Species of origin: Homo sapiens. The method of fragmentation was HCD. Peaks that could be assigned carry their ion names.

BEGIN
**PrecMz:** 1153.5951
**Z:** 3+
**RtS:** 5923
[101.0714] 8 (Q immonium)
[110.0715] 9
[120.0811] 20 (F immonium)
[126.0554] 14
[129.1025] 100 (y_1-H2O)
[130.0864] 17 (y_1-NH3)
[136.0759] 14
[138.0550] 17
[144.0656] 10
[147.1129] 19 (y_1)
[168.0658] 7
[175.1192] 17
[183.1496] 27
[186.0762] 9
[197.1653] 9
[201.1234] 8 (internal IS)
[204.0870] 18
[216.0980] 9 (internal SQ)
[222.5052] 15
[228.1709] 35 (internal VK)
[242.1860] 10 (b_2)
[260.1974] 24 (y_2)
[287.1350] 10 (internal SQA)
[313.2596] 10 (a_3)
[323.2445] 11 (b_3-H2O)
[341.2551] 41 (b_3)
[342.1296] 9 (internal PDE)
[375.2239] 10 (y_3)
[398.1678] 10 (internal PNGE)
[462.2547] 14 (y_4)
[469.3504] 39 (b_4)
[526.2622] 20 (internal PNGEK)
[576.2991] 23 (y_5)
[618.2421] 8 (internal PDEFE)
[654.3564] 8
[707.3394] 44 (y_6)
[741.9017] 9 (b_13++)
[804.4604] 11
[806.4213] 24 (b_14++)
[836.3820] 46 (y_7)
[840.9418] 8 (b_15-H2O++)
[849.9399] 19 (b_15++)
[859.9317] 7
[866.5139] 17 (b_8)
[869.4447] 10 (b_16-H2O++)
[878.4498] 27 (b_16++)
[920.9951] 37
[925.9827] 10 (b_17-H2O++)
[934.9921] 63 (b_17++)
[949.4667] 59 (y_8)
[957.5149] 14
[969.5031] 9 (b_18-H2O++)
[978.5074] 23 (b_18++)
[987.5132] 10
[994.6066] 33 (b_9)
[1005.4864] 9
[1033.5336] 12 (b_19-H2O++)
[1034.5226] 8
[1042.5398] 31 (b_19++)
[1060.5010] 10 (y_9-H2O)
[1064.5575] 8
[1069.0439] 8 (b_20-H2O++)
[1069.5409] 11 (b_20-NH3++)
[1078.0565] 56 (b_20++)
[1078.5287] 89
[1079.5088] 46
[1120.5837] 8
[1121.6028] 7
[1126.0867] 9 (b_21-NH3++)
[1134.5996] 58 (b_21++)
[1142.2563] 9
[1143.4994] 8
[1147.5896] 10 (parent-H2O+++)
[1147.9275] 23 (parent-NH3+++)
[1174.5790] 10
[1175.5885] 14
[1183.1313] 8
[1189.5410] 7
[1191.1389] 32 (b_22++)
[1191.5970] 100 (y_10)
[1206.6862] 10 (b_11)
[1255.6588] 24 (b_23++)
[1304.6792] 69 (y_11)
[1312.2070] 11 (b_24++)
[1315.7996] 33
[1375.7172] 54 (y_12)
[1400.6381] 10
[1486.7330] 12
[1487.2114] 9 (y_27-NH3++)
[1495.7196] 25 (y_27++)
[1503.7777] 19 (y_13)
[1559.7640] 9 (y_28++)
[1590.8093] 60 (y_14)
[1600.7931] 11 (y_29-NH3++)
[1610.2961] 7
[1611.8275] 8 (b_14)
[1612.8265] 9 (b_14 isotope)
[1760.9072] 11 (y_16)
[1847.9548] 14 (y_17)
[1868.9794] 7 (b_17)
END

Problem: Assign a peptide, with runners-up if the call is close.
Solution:
#1 KIVKPNGEKPDEFESGISQALLELEMNSDLK (confident)

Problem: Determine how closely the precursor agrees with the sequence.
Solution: The m/z should be 1153.5956 in theory, so the error is -0.5 ppm.

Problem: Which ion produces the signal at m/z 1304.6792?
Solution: The peak at m/z 1304.6792 comes from y_11, that is, the last 11 residues (LLELEMNSDLK), charge 1+.

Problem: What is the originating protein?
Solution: Small ribosomal subunit protein eS7 (RPS7, P62081), residues 7 to 37.

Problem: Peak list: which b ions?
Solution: b2, b3, b4, b8, b9, b11, b13, b14, b15, b16, b17, b18, b19, b20, b21, b22, b23 and b24.